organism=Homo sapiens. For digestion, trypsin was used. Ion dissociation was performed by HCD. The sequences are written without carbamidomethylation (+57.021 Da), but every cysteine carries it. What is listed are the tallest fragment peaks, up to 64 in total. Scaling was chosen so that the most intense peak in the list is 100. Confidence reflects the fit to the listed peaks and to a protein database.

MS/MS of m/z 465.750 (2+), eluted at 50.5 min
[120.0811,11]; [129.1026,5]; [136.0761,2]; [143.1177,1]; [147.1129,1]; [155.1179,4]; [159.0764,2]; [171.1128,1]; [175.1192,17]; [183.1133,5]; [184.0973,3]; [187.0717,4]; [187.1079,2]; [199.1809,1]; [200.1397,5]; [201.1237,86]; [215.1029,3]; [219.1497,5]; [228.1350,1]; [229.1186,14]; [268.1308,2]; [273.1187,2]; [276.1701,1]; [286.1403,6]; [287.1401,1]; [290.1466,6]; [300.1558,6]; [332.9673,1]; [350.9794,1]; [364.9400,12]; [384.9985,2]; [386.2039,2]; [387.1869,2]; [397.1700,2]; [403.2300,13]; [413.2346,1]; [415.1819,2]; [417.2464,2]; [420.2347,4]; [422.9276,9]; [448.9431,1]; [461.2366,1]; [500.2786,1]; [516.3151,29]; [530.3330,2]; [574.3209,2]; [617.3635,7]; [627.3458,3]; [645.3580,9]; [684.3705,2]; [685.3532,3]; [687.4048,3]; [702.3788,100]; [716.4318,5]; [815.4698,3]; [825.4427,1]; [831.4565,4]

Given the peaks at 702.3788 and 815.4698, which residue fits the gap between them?
The residue matching the gap of 113.0910 is leucine or isoleucine (L/I), residue mass 113.0841.

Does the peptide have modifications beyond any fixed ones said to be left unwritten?
Yes (deamidation on N1).

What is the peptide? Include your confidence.
N(deam)LGELIDR
Match confidence: 99%
Close rivals: none close

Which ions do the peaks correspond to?
175.1192 = y1+, 290.1466 = y2+, 403.2300 = y3+, 516.3151 = y4+, 645.3580 = y5+, 702.3788 = y6+, 815.4698 = y7+, 229.1186 = b2+, 286.1403 = b3+, 415.1819 = b4+, 273.1187 = y2-NH3+, 386.2039 = y3-NH3+, 627.3458 = y5-H2O+, 684.3705 = y6-H2O+, 685.3532 = y6-NH3+, 268.1308 = b3-H2O+, 397.1700 = b4-H2O+, 201.1237 = a2+, 387.1869 = a4+, 143.1177 = LG-CO internal, 159.0764 = GE-CO internal, 171.1128 = LG internal, 187.0717 = GE internal, 300.1558 = LGE internal

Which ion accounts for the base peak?
The peak at m/z 702.3788 is y6+: the last 6 residues (GELIDR), charge 1+.